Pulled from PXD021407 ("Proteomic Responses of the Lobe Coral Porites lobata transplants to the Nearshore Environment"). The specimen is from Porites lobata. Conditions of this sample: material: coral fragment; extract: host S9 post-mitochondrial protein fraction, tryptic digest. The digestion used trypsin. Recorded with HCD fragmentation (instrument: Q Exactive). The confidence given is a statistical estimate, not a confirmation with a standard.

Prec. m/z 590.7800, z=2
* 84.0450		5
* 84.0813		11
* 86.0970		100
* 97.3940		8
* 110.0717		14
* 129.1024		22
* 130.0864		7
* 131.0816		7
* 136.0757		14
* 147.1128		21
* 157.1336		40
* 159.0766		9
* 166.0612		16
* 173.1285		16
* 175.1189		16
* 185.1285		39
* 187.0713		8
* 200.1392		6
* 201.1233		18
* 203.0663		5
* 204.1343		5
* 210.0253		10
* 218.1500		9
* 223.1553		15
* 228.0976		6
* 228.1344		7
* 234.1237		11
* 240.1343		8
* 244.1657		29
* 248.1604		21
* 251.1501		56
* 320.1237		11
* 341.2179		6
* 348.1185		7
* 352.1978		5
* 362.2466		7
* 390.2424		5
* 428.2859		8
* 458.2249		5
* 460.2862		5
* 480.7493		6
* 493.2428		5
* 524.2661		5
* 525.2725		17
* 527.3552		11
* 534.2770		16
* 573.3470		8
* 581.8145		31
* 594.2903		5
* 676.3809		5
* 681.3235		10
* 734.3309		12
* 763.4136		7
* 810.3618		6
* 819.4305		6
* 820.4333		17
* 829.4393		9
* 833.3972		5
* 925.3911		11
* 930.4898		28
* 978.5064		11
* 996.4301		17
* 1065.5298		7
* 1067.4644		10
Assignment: LAADESTGTMGK 99%
Calculated monoisotopic mass: 1179.5442 Da; Error: +1.1 ppm; Source protein: Fructose-bisphosphate aldolase (PLOB_00017641, A0ABN8NH48); Measured neutral mass: 1179.545 Da; Peptide ends: one end was not made by the enzyme; Residues the ladder does not order: G8-M10
Fragment matches: y1 +K 147.1128, y2 +G 204.1343, y5 +GTM 493.2428, y6 +T 594.2903, y7 +S 681.3235, y8 +E 810.3618, y9 +D 925.3911, y10 +A 996.4301, y11 +A 1067.4644, b2 +LA 185.1285, y1-H2O 129.1024, y1-NH3 130.0864, a2 157.1336, imm(E-H2O) 84.0450, imm(K-NH3) 84.0813, imm(L/I) 86.0970